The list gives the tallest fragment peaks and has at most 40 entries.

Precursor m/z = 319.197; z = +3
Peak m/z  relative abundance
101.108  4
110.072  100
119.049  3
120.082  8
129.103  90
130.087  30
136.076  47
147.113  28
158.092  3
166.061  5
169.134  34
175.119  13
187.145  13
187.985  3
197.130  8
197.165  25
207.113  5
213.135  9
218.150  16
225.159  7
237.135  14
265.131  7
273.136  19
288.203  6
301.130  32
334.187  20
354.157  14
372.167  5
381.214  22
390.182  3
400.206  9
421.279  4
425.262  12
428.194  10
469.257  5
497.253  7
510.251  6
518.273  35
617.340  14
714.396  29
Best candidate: KIPVHYAK (high, 99%)
Mods: none
Calculated monoisotopic mass: 954.5651 Da
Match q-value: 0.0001
Neutral mass: 954.569 Da
Order taken from the database: K1-I2
Annotation:
147.113,y1
218.150,y2
381.214,y3
518.273,y4
617.340,y5
714.396,y6
129.103,y1-H2O
130.087,y1-NH3
225.159,b2-NH3
421.279,b4-NH3
101.108,a1
169.134,internal PV-CO
197.130,internal PV
237.135,internal VH
273.136,internal HY-CO
301.130,internal HY
334.187,internal PVH
372.167,internal HYA
497.253,internal PVHY
110.072,H immonium
136.076,Y immonium

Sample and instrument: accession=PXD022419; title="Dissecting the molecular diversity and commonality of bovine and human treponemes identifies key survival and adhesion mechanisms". Conditions of this sample: material: cell pellet. For digestion, trypsin was used. Measurements were performed with Q Exactive as the instrument.